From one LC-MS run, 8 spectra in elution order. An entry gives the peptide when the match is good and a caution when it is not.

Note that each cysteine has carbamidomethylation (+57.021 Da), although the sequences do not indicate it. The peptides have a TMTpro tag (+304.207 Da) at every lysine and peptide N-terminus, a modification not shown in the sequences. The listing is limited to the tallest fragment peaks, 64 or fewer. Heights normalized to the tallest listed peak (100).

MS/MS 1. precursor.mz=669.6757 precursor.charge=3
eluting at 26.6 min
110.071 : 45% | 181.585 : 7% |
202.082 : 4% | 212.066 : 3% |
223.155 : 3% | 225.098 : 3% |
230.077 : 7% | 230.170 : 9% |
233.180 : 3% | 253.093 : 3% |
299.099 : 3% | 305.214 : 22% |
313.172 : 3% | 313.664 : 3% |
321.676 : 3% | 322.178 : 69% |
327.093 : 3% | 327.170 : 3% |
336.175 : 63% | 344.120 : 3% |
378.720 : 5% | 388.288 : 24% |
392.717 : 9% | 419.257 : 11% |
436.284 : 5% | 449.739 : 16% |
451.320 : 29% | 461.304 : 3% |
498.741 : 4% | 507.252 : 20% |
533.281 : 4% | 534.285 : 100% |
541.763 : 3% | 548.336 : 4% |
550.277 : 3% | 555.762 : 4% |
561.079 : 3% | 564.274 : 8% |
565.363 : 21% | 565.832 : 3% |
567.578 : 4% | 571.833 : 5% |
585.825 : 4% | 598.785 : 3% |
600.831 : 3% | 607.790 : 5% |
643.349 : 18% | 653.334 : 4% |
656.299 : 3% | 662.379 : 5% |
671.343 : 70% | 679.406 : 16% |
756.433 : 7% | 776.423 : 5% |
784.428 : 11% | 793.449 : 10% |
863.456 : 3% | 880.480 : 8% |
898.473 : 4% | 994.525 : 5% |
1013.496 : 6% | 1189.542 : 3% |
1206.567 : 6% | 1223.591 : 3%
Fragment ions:
110.071 → Imm-H
202.082 → int. NS
225.098 → int. DH-CO
230.077 → int. ND
253.093 → int. DH
305.214 → whole tag
327.170 → b3-H2O++
336.175 → b3++
344.120 → int. NDN
392.717 → b4++
419.257 → b1
449.739 → b5++
451.320 → y1
498.741 → b6-NH3++
507.252 → b6++
534.285 → b2
548.336 → y2-NH3
555.762 → b7-NH3++
564.274 → b7++
565.363 → y2
598.785 → b8-H2O++
607.790 → b8++
643.349 → a3
653.334 → b3-H2O
656.299 → b9-NH3++
662.379 → y3-NH3
671.343 → b3
679.406 → y3
756.433 → a4
776.423 → y4-NH3
784.428 → b4
793.449 → y4
863.456 → y5-NH3
880.480 → y5
898.473 → b5
994.525 → y6
1013.496 → b6
1206.567 → y8-NH3
1223.591 → y8
Assignment: NDHINDNSNNNK
Confidence in the match: confident
Theoretical neutral mass: 2006.0063 Da | Matched intensity: 76% | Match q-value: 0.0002 | From protein: Uncharacterized protein (PF3D7_0319900, O97279) | Protein positions: 176-187

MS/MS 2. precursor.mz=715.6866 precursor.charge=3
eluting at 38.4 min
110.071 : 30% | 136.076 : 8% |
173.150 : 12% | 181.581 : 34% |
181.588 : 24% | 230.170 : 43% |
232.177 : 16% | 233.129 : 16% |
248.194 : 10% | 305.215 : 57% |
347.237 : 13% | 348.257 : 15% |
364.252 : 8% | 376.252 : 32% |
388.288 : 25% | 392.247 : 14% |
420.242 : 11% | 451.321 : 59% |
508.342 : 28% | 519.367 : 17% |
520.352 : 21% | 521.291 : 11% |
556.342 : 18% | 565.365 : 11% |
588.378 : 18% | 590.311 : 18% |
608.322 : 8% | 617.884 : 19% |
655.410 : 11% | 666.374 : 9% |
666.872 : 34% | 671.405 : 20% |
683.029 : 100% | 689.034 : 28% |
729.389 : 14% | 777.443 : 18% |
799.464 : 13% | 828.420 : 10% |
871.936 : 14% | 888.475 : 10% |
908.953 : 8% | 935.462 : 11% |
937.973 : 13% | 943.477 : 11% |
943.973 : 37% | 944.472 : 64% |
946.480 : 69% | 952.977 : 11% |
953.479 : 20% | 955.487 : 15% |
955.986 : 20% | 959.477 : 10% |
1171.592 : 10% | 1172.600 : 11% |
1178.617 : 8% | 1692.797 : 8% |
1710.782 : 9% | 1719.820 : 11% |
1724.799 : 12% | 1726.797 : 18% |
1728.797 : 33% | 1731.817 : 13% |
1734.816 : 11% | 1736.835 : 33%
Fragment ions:
305.215 → whole tag
364.252 → a1
392.247 → b1
451.321 → y1
521.291 → b2
590.311 → b3-H3PO4
655.410 → y3
683.029 → prec-H3PO4+++
729.389 → y12++
799.464 → y5
828.420 → y14-H3PO4++
Assignment: SES[Phospho]GGTTGERGSGFK
Confidence in the match: possible
Other candidates: SESGGT[Phospho]TGERGSGFK [unlikely]; SESGGTT[Phospho]GERGSGFK [unlikely]
These differ only in where the modification sits.
From protein: High mobility group protein B3, putative (PF3D7_1205800, Q8I5Y7) | Protein positions: 963-977

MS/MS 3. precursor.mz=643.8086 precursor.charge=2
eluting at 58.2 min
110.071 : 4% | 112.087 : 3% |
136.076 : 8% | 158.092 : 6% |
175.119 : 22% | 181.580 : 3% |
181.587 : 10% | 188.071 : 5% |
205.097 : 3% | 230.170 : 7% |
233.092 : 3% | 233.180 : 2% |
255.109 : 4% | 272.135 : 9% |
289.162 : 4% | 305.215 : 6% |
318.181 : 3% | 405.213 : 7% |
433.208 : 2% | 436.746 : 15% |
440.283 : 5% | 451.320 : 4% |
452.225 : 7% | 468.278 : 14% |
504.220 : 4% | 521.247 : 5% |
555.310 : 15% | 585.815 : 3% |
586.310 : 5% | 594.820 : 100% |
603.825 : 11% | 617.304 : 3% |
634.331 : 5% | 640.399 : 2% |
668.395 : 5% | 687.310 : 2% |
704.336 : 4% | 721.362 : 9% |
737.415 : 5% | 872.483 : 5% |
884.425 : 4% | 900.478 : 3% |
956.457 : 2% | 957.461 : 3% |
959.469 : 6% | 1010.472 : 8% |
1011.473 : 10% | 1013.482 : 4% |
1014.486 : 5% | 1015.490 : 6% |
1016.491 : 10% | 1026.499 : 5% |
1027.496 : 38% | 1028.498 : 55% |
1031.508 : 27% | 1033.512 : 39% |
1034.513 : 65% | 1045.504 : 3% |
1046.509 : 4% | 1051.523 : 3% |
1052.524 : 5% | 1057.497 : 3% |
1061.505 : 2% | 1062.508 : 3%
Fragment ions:
112.087 → Imm-R-NH3
136.076 → Imm-Y
158.092 → y1-NH3
175.119 → y1
272.135 → y2-NH3
289.162 → y2
305.215 → whole tag
440.283 → a1
452.225 → y3
468.278 → b1
521.247 → y4-H3PO4
555.310 → b2
594.820 → prec-H3PO4++
634.331 → y5-H3PO4
640.399 → a3
668.395 → b3
721.362 → y6-H3PO4
737.415 → b4-H3PO4
900.478 → b5-H3PO4
Assignment: YSIS[Phospho]YNR
Confidence in the match: confident
Theoretical neutral mass: 1285.6029 Da | Matched intensity: 36% | From protein: Uncharacterized protein (PF3D7_1014900, Q8IJP6) | Protein positions: 1519-1525

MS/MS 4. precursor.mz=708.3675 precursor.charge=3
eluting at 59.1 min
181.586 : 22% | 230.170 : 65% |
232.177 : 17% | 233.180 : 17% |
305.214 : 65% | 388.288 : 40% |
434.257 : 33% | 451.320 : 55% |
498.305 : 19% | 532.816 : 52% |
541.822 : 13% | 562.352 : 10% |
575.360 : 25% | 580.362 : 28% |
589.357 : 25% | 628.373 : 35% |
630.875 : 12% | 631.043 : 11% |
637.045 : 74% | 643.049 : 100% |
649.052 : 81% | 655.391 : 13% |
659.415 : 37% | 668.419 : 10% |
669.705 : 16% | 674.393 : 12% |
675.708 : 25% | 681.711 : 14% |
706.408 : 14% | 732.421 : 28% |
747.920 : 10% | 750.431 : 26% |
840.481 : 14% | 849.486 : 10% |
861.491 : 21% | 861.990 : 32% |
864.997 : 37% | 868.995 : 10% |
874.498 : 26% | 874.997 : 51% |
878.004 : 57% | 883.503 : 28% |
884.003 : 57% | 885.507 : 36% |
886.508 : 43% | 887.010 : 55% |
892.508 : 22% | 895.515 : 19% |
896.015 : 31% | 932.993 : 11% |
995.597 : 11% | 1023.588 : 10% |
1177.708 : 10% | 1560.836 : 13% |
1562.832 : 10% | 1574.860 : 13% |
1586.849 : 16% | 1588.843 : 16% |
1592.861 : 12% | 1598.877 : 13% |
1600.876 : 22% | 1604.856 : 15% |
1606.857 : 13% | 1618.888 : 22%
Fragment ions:
305.214 → whole tag
434.257 → b1
451.320 → y1
498.305 → b3++
532.816 → b4-H3PO4++
562.352 → y2-H2O
580.362 → y2
589.357 → b5-H3PO4++
675.708 → prec-H3PO4+++
750.431 → y4-H3PO4
995.597 → b3
1177.708 → b5-H3PO4
Assignment: EKES[Phospho]ITS[Phospho]EK
Confidence in the match: likely
Other candidates: EKES[Phospho]IT[Phospho]SEK [unlikely]
These differ only in where the modification sits.
From protein: Spindle assembly abnormal protein 6, putative (PF3D7_0607600, C6KSS4) | Protein positions: 591-599

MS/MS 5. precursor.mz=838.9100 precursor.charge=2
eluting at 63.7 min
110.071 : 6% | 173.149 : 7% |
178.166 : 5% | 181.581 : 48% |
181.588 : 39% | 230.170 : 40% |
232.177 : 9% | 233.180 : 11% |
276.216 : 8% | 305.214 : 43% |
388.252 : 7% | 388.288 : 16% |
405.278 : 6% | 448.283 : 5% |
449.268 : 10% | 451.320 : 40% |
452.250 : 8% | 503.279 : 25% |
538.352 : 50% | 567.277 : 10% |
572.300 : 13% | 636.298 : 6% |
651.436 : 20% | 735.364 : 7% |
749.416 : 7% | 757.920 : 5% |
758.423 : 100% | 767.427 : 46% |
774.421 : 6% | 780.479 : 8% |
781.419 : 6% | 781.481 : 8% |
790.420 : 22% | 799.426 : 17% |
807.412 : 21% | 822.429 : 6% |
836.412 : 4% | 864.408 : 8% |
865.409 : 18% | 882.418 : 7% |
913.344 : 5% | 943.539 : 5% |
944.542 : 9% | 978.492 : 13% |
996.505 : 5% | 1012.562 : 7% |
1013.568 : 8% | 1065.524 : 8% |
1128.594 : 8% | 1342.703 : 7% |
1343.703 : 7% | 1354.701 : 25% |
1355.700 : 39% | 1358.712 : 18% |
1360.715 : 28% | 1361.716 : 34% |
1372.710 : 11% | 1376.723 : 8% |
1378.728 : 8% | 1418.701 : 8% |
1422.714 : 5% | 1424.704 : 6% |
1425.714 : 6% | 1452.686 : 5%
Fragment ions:
305.214 → whole tag
451.320 → y1
452.250 → b1
503.279 → b2-CH4SO
538.352 → y2
567.277 → b2
636.298 → b3-H3PO4
651.436 → y3
780.479 → y4
943.539 → y5
1012.562 → y6-H3PO4
1013.568 → y6-H3PO4 isotope
Assignment: M[Oxidation]DS[Phospho]YEISK
Confidence in the match: confident
Theoretical neutral mass: 1675.8025 Da | Matched intensity: 23% | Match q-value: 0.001 | From protein: Vacuolar protein sorting-associated protein 9, putative (PF3D7_0815800, Q8IAZ5) | Protein positions: 1280-1287

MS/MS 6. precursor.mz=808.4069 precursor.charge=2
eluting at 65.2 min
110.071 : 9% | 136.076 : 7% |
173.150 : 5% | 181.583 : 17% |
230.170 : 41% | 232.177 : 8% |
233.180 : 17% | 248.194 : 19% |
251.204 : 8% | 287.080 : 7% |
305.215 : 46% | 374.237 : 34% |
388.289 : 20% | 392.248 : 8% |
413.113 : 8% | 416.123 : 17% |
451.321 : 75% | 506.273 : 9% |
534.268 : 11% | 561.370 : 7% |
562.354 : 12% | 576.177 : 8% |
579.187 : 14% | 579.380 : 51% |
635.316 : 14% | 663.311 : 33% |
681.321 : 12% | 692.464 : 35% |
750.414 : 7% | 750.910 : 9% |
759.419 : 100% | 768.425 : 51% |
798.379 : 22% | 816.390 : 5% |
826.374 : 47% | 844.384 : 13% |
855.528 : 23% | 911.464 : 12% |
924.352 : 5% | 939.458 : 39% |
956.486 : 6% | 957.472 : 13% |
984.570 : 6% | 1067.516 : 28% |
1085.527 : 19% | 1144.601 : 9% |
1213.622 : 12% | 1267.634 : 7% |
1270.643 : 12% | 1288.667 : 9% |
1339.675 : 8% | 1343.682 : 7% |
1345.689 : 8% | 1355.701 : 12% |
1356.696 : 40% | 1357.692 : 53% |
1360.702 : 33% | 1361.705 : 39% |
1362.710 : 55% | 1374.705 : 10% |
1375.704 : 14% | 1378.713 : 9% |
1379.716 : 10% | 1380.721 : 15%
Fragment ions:
136.076 → Imm-Y
305.215 → whole tag
451.321 → y1
534.268 → b2-H3PO4
561.370 → y2-H2O
562.354 → y2-NH3
579.380 → y2
663.311 → b3-H3PO4
692.464 → y3
759.419 → prec-H3PO4++
826.374 → b4-H3PO4
855.528 → y4
924.352 → b4
939.458 → b5-H3PO4
984.570 → y5
1067.516 → b6-H3PO4
1144.601 → y6
Assignment: S[Phospho]CEYLQK
Confidence in the match: confident
Theoretical neutral mass: 1614.7974 Da | Matched intensity: 41% | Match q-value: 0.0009 | From protein: RAVE complex protein Rav1 C-terminal domain-containing protein (PF3D7_0804500, A0A143ZZV5) | Protein positions: 3856-3862

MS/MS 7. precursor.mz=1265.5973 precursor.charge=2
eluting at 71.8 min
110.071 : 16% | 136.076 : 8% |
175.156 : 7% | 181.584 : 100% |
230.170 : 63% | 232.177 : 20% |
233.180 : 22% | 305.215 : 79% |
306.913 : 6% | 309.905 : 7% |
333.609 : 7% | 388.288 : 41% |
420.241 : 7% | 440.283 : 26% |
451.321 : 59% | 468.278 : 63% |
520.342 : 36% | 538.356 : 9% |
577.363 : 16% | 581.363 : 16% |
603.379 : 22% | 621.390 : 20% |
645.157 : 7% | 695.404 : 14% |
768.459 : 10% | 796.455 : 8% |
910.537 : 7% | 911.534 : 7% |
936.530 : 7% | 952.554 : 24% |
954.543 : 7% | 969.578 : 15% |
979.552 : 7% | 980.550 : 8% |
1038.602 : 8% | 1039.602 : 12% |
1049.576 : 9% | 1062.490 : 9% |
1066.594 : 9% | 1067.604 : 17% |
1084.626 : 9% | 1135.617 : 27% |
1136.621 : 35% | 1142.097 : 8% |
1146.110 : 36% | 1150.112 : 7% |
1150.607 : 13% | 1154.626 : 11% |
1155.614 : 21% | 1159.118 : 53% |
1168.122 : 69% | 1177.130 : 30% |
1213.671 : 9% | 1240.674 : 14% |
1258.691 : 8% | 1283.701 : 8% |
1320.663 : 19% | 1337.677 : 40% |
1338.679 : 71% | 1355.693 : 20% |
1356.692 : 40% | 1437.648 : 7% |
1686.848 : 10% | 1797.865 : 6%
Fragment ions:
136.076 → Imm-Y
305.215 → whole tag
440.283 → a1
451.321 → y1
468.278 → b1
520.342 → y2-H3PO4
581.363 → b2
621.390 → y3-H3PO4
695.404 → b3
768.459 → y4-H3PO4
796.455 → b4
952.554 → b5
1038.602 → a6
1049.576 → b6-NH3
1066.594 → b6
1135.617 → b7-H2O
1136.621 → b7-H2O isotope
1240.674 → b8
1337.677 → b9-H2O
1338.679 → b9-NH3
1355.693 → b9
Assignment: YINTRNSSDQT[Phospho]FTS[Phospho]K
Confidence in the match: probable
Other candidates: YINTRNSSDQT[Phospho]FT[Phospho]SK [unlikely]
These differ only in where the modification sits.
Theoretical neutral mass: 2529.1799 Da | Matched intensity: 42% | From protein: Uncharacterized protein (PF3D7_0621100, C6KT49) | Protein positions: 148-162

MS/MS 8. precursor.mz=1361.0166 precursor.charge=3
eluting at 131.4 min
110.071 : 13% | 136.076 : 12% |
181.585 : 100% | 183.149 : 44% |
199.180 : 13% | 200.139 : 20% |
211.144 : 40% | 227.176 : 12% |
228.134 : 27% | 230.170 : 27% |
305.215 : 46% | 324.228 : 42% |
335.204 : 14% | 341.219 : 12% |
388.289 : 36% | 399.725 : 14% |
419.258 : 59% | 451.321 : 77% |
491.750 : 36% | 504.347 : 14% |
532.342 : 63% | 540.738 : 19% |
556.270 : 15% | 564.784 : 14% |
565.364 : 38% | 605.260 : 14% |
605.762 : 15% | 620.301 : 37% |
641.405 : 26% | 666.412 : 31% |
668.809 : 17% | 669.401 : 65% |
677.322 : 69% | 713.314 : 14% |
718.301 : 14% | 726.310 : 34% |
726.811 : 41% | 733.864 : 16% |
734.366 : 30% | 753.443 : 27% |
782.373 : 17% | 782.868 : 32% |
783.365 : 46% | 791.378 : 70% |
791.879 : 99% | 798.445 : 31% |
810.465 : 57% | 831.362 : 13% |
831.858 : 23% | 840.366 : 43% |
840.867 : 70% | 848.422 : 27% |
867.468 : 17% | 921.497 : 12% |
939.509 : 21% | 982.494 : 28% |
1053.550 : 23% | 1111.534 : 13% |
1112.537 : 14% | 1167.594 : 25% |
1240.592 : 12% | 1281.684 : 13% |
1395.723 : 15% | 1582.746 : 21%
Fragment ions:
110.071 → Imm-H
183.149 → int. PI-CO
199.180 → int. IL-CO
200.139 → int. NI-CO
211.144 → int. PI
227.176 → int. IL
228.134 → int. NI
305.215 → whole tag
324.228 → int. PIL
335.204 → b3++
341.219 → int. LLN
399.725 → b4++
419.258 → b1
451.321 → y1
491.750 → b6-H3PO4++
504.347 → a2
532.342 → b2
540.738 → b6++
556.270 → b7-H3PO4++
565.364 → y2
605.260 → b7++
605.762 → b7++ isotope
620.301 → b8-H3PO4++
641.405 → a3
666.412 → y3
669.401 → b3
677.322 → b9-H3PO4++
726.310 → b9++
726.811 → b9++ isotope
733.864 → b10-H3PO4++
753.443 → y4
791.378 → b11-H3PO4++
791.879 → b11-H3PO4++ isotope
798.445 → b4
810.465 → y5
831.362 → b11-H2O++
831.858 → b11-NH3++
840.366 → b11++
840.867 → b11++ isotope
867.468 → b5-H3PO4
921.497 → y6-H2O
939.509 → y6
982.494 → b6-H3PO4
1053.550 → y7
1111.534 → b7-H3PO4
1112.537 → b7-H3PO4 isotope
1167.594 → y8
Assignment: NLHES[Phospho]DEQNIDILTDEPILLNLNNEGSTNK
Confidence in the match: confident
Theoretical neutral mass: 4080.0186 Da | Matched intensity: 78% | From protein: Uncharacterized protein (PF3D7_1238500, Q8I538) | Protein positions: 689-718

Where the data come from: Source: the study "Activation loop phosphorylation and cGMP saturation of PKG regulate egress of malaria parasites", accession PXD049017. Sample organism: Plasmodium falciparum 3D7. Conditions of this sample: strain: 3D7; material: schizonts; treatment: compound 2 for 2 h then washout for 15 min; extract: phosphopeptides (SMOAC TiO2 and Fe-NTA), high pH reversed-phase fraction; tmt mix: PKG-GFP control, pkg T695A and pkg T695E lines (rapamycin treated), 3 biological x 2 technical replicates; fraction: 4. The digesting enzyme was trypsin. Run on Orbitrap Eclipse, fragmented with HCD.